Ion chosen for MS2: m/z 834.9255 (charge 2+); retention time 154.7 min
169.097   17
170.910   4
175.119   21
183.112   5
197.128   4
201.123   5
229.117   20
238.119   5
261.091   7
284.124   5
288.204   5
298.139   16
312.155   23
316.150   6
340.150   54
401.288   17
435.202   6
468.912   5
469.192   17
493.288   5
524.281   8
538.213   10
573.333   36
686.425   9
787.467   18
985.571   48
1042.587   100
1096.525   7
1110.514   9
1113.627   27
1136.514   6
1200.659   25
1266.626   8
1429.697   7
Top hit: (-17.03)-QEVESAGPTTIGDLIR (near certain)
PTMs: cyclisation to pyroglutamate on the N-terminus; Theoretical neutral mass: 1667.8366 Da; Precursor error: -0.1 ppm; Matched intensity: 84%; Cleavages seen: 11 of 15; Taxon: Pseudomonas aeruginosa; Order not fixed by the main ion series: Q1-V3, P8-T9, G12-D13
Annotation: {"y1 +R": 175.119, "y2 +I": 288.204, "y3 +L": 401.288, "y5 +GD": 573.333, "y6 +I": 686.425, "y7 +T": 787.467, "y9 +PT": 985.571, "y9(2+)": 493.288, "y10 +G": 1042.587, "y11 +A": 1113.627, "y12 +S": 1200.659, "b3 +(-17.03)-QEV": 340.150, "b4 +E": 469.192, "b11": 1096.525, "b5-18": 538.213, "b12-17": 1136.514, "a3": 312.155, "EV-28 internal": 201.123, "EV internal": 229.117, "VES-18 internal": 298.139, "VES internal": 316.150}

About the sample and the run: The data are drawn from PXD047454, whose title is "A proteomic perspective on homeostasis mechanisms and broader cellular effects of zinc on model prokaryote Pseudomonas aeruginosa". organism=Pseudomonas aeruginosa PAO1. Sample details: material: cells; medium: M9 minimal medium; time: 16 h (mid-log phase). Peptides were produced with trypsin as the protease. The peptides were measured on Q Exactive.